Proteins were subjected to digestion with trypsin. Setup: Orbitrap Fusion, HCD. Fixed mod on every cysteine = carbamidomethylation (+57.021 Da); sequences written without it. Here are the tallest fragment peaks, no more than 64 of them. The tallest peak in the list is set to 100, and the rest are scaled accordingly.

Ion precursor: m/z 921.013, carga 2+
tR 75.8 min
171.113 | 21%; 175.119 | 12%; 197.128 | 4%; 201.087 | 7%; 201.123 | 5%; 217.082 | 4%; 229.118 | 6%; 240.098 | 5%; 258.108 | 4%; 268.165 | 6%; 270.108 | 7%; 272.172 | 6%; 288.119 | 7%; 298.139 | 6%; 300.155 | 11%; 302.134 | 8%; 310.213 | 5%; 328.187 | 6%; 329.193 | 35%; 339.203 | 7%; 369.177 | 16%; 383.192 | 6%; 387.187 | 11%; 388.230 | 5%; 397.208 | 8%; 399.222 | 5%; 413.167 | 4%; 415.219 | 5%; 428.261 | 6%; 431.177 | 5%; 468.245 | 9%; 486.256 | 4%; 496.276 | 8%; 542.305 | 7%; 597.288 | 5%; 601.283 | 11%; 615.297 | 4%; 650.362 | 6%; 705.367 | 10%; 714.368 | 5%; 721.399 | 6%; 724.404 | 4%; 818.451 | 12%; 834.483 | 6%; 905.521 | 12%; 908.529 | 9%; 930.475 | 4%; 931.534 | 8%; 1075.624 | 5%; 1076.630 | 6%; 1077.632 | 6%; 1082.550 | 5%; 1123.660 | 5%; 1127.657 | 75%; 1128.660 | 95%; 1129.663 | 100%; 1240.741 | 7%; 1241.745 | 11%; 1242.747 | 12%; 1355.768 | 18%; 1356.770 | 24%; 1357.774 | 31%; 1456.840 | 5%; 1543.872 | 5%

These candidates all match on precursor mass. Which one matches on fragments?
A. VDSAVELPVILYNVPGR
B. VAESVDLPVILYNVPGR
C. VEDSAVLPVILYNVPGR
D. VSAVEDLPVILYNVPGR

Candidate B, VAESVDLPVILYNVPGR.

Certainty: very strong, 99%
Interpreted peaks: b2 = 171.113, y1 = 175.119, int(AES-H2O) = 270.108, int(AES) = 288.119, b3 = 300.155, int(SVD) = 302.134, int(LPV) = 310.213, int(VDL) = 328.187, y3 = 329.193, b4-H2O = 369.177, b4 = 387.187, int(SVDL) = 415.219, y4 = 428.261, int(ESVD) = 431.177, b5-H2O = 468.245, b5 = 486.256, y5 = 542.305, b6 = 601.283, y6 = 705.367, b7 = 714.368, y7 = 818.451, y8 = 931.534, y10 = 1127.657, y10+i = 1128.660, y10+2i = 1129.663, y11 = 1240.741, y11+i = 1241.745, y11+2i = 1242.747, y12 = 1355.768, y12+i = 1356.770, y12+2i = 1357.774